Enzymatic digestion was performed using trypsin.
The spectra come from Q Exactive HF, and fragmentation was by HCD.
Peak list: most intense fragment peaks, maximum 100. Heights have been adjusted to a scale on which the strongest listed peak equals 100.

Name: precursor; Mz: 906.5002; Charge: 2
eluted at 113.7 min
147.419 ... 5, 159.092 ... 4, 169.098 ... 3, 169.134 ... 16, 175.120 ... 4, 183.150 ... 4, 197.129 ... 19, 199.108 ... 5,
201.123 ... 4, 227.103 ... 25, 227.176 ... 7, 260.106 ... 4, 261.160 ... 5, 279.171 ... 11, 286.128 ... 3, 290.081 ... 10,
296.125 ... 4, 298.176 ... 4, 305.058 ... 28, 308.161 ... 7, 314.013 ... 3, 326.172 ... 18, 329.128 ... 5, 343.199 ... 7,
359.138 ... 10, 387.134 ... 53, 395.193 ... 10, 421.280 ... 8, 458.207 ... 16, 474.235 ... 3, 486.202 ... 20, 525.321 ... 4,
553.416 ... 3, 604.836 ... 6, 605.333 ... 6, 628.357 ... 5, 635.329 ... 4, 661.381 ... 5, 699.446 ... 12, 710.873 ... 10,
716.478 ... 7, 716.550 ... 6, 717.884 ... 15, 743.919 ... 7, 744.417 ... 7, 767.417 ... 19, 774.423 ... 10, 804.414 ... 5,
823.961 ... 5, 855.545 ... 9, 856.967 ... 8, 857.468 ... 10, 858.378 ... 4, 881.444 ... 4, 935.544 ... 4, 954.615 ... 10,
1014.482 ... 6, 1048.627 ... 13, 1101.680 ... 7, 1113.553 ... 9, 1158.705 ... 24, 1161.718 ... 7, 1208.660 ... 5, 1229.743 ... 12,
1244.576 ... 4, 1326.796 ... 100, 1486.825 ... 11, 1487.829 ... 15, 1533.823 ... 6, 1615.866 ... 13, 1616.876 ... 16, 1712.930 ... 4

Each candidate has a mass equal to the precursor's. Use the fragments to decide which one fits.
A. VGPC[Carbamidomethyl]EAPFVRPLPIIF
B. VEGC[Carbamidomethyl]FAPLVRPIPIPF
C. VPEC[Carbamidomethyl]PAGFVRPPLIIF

C

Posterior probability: 99%
Peak assignments: int(PA) at 169.098, a2 at 169.134, b2 at 197.129, int(PE-28) at 199.108, int(PE) at 227.103, int(LI) at 227.176, y2-18 at 261.160, y2 at 279.171, int(EC[Carbamidomethyl]) at 290.081, a3 at 298.176, b3-18 at 308.161, b3 at 326.172, int(C[Carbamidomethyl]PA) at 329.128, int(PEC[Carbamidomethyl]) at 387.134, int(PPLI) at 421.280, a4 at 458.207, b4 at 486.202, int(PAGFVR) at 628.357, y6 at 699.446, b13^2 at 710.873, y13^2 at 743.919, y13^2 13C at 744.417, b14^2 at 767.417, b15^2 at 823.961, y7 at 855.545, y15^2 at 856.967, y15^2 13C at 857.468, b8 at 858.378, y8 at 954.615, y9 at 1101.680, b10 at 1113.553, y10 at 1158.705, y11 at 1229.743, y12 at 1326.796, y13 at 1486.825, y13 13C at 1487.829, b14 at 1533.823, y14 at 1615.866, y14 13C at 1616.876, y15 at 1712.930